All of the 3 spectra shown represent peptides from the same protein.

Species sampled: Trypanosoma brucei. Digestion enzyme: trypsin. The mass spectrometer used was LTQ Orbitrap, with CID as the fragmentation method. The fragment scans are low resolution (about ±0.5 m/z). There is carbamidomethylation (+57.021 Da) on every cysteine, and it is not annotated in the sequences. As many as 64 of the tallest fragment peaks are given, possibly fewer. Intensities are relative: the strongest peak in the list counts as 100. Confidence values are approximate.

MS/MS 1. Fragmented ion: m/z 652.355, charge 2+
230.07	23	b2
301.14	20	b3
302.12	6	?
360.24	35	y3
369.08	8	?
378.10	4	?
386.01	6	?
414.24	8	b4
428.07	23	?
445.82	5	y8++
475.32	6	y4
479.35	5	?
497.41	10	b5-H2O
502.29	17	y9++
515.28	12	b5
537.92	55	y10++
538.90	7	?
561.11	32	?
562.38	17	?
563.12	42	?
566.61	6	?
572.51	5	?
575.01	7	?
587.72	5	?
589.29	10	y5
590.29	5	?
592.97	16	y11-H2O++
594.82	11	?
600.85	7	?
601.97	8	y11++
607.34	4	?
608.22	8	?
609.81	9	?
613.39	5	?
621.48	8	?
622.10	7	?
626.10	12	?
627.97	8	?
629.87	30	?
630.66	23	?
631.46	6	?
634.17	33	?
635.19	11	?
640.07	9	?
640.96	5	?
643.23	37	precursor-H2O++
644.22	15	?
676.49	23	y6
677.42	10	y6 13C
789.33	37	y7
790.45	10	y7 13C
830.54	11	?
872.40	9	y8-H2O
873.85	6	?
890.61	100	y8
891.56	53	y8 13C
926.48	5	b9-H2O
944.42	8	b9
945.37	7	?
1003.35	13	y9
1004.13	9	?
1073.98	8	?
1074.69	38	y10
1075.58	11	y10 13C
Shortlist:
* TQAITISNDKGR, very high

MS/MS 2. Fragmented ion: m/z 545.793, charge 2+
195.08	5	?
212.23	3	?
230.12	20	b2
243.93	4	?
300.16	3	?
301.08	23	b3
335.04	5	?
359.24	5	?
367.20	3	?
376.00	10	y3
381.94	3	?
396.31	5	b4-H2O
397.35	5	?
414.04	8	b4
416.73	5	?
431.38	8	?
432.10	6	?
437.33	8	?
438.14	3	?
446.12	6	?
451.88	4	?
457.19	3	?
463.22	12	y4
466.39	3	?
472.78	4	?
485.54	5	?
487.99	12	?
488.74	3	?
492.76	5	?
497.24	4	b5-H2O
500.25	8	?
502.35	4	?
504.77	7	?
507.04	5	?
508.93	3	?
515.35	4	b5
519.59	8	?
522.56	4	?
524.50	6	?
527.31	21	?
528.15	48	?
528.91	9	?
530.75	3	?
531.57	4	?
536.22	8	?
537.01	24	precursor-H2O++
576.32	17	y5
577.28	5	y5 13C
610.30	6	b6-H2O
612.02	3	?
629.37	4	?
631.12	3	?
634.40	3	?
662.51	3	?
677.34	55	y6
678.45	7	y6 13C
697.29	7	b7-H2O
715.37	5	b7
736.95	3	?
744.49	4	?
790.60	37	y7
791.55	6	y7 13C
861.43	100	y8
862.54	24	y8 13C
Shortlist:
* TQAITISNDK, very high

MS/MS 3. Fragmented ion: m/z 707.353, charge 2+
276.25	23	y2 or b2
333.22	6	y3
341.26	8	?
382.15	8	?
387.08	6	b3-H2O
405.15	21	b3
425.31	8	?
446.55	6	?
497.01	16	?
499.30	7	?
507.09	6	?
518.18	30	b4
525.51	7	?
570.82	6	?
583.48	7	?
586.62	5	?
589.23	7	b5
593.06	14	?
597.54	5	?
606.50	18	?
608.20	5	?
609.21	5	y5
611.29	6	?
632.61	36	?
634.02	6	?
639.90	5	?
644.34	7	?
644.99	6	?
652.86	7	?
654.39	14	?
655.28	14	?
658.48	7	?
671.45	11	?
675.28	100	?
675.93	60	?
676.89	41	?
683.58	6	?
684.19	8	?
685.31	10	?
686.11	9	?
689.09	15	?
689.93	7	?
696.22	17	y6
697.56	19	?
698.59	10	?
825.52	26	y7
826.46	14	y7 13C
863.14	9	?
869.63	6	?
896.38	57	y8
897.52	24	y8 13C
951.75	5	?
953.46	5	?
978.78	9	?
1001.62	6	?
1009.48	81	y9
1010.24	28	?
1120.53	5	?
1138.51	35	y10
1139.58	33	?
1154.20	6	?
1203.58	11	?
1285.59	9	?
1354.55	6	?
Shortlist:
* M[Oxidation]KEIAESYLGEK, very high

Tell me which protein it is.
Heat shock 70 kDa protein, putative (Tb07.29K4.620, Q57VR7).

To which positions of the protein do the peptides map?
MKEIAESYLGEK (126-137), TQAITISNDK (498-507), TQAITISNDKGR (498-509).

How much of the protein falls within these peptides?
4% coverage, from 24 of 639 residues.